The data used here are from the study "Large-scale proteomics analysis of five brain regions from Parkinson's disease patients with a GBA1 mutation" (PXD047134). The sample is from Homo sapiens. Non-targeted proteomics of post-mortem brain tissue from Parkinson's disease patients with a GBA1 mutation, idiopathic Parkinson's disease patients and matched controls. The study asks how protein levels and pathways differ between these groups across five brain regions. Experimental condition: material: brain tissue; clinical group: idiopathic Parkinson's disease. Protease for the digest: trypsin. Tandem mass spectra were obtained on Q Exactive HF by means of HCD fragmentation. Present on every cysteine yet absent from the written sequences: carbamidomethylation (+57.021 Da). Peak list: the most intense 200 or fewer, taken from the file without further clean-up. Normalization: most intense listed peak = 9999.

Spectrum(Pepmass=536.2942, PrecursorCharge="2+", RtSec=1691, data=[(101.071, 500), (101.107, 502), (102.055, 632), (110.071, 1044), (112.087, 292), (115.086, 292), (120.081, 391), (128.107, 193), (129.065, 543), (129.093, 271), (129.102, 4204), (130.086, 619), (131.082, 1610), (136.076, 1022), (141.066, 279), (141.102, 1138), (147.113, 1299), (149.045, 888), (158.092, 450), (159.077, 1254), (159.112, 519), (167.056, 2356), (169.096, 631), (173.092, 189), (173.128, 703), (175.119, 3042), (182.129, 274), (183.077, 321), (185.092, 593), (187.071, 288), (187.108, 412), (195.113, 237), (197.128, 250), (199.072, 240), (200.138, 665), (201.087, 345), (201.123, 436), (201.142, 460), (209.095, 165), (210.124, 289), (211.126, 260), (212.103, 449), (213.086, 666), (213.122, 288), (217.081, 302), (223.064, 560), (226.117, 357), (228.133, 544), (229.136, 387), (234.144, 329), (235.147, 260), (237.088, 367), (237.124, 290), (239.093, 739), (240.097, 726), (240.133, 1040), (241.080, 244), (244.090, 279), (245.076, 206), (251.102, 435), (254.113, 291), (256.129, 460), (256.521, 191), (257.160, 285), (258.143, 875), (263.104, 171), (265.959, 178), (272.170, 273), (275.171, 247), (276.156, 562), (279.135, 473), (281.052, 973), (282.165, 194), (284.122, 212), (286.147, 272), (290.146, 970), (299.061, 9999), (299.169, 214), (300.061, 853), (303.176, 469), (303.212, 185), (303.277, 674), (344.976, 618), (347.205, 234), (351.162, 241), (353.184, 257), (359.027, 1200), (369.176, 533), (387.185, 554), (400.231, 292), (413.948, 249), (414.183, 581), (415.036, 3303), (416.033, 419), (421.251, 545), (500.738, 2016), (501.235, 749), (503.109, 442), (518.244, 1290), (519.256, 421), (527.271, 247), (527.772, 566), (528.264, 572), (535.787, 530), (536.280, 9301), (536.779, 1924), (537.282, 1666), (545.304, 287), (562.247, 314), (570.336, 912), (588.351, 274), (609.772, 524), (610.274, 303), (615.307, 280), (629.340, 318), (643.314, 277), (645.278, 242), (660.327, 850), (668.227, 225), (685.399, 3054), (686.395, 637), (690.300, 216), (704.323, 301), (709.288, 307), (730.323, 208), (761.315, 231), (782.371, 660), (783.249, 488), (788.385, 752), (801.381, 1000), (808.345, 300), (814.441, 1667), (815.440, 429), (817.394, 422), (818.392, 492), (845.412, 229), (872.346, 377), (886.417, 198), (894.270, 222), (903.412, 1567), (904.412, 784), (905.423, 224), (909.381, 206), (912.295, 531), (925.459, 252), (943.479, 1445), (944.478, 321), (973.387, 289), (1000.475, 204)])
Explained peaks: a1 101.107; imm. E 102.055; imm. R-NH3 112.087; y1-NH3 158.092; y1 175.119; b2-H2O 240.133; b2 258.143; y3 347.205; b3-H2O 369.176; b3 387.185; precursor-NH3^2 527.772; y6-H2O 570.336; y6 588.351; y7 685.399; y8 814.441; y8 M+1 815.440; y9-H2O 925.459; y9 943.479; y9 M+1 944.478
Possible identities:
- KEEPAGLATR [0.99]
Share of listed intensity explained: 16%
Backbone bonds with an ion: 6 of 9
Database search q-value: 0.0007
Protein match: RasGAP-activating-like protein 1 (RASAL1, O95294)
Location: 576-585
Observed mass: 1070.574 Da
Residues the ladder does not order: A5-L7, A8-T9